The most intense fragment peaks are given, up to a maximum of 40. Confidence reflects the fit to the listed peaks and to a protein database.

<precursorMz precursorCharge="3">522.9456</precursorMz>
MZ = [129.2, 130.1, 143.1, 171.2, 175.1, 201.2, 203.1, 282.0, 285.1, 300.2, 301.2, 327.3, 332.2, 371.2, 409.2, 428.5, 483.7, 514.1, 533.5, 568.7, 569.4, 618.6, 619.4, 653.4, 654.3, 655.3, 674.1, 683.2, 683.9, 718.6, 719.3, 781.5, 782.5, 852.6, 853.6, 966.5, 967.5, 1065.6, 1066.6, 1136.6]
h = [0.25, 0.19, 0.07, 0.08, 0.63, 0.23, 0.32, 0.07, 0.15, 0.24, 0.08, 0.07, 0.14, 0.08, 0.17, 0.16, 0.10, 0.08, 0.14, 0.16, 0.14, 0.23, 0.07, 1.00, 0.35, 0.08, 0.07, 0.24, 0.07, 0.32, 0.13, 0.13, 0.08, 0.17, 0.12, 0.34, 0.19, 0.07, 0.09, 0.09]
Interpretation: MAEVAVNAKPFPHR
How sure: 99%
Modified residues: none
Calculated mass: 1565.8137 Da
Precursor error: +0.8 ppm
Order not shown by the fragments: P10-F11, P12-R14
What each peak is:
  175.1 y1 or a2
  203.1 b2
  285.1 y7^3
  327.3 y5^2
  332.2 b3
  409.2 y3
  483.7 y8^2
  533.5 y9^2
  568.7 y10^2
  618.6 y11^2
  653.4 y5
  654.3 y5 M+1
  674.1 y12-H2O^2
  683.2 y12^2
  718.6 y13^2
  781.5 y6
  782.5 y6 M+1
  852.6 y7
  966.5 y8
  967.5 y8 M+1
  1065.6 y9
  1136.6 y10

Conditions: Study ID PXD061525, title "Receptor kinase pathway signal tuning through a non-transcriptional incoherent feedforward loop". Taxonomy: Arabidopsis thaliana. Conditions of this sample: treatment: mock; material: seedlings; time: 2 h treatment; extract: anti-GFP immunoprecipitate, MAKR5 gel band 60-100 kDa. Digested with trypsin. Measurements were performed with Orbitrap Fusion as the instrument. MS2 resolution: low (0.5 m/z tolerance).